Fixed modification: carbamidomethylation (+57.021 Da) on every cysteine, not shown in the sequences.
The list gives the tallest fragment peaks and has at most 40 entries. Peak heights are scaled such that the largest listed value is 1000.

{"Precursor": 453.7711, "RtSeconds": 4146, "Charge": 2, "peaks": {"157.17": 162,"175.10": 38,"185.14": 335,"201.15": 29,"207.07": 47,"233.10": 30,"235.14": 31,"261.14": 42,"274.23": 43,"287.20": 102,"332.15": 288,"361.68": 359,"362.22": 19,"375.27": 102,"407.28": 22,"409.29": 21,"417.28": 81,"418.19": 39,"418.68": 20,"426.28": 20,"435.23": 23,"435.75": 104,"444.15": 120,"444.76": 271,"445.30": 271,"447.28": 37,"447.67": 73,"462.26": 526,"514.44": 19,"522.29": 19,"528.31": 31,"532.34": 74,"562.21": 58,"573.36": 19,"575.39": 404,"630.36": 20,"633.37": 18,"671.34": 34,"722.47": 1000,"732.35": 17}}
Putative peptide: ALFISTVR
Confidence: 99%
Chemical formula: C42H71N11O11
Monoisotopic mass: 905.5335 Da
Mass error: -6.4 ppm
Explained intensity: 75%
Protein match: RNA helicase (AB1Y20_012713, A0AB34IM75)
Taxon: Prymnesium parvum
Ions assigned: 175.10: y1 +R | 274.23: y2 +V | 375.27: y3 +T | 462.26: y4 +S | 575.39: y5 +I | 722.47: y6 +F | 361.68: y6 2+ | 185.14: b2 +AL | 332.15: b3 +F | 532.34: b5 +IS | 633.37: b6 +T | 409.29: y7-H2O 2+ | 417.28: a4 | 157.17: a2 or y1-H2O | 444.76: parent-H2O 2+

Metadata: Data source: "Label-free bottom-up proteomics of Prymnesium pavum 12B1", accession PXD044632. Sample source (organism): Prymnesium parvum. The sample: strain: 12B1; material: lyophilized cell pellet; extract: tryptic peptides (urea/SDS lysate). The proteins were cleaved with trypsin. Spectra from Orbitrap Fusion, fragmentation method CID. MS2 resolution: low (0.5 m/z tolerance).